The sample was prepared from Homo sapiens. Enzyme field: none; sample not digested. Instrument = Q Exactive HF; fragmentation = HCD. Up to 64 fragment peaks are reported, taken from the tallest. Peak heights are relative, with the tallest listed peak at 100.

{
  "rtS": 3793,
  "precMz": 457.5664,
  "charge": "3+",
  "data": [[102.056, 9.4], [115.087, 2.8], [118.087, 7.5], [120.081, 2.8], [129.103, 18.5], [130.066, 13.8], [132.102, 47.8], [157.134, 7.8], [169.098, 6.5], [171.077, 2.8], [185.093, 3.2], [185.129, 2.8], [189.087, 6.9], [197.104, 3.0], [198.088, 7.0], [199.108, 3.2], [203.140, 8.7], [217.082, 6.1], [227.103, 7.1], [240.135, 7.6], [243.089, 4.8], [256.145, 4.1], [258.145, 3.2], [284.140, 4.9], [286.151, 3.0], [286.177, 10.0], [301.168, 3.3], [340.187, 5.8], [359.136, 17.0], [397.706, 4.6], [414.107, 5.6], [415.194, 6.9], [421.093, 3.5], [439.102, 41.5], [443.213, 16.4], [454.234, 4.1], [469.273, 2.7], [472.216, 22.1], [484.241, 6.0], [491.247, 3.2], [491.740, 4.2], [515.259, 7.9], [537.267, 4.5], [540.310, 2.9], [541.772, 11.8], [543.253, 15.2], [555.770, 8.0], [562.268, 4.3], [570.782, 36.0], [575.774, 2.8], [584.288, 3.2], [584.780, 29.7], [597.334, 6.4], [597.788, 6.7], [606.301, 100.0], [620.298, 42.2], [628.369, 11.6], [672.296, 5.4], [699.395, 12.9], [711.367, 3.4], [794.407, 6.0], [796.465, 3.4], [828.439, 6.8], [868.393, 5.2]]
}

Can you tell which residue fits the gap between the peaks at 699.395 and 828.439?
Observed 129.044, residue mass 129.043, matched to glutamate (E).

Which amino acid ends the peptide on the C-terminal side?
L/I = leucine or isoleucine.

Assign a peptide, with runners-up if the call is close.
REEGAEGRPWAL - 0.99

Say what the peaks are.
y1 (132.102) | b11++ (620.298) | b10++ (584.780) | b4 (472.216) | b8++ (443.213) | b5 (543.253) | y6 (699.395) | imm(E) (102.056) | y2 (203.140) | a5 (515.259) | b3 (415.194) | y7 (828.439) | b6 (672.296) | b8-NH3 (868.393) | b9++ (491.740) | b2 (286.151) | y2-H2O (185.129) | b10-H2O++ (575.774)

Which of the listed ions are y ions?
y1, y2, y6 and y7.

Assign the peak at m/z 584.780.
The identity of the m/z 584.780 peak is b10++: the first 10 residues (REEGAEGRPW), charge 2+.

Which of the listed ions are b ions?
b2, b3, b4, b5, b6, b8, b9, b10 and b11.

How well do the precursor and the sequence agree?
Theoretical m/z = 457.5652, thus error = +2.6 ppm.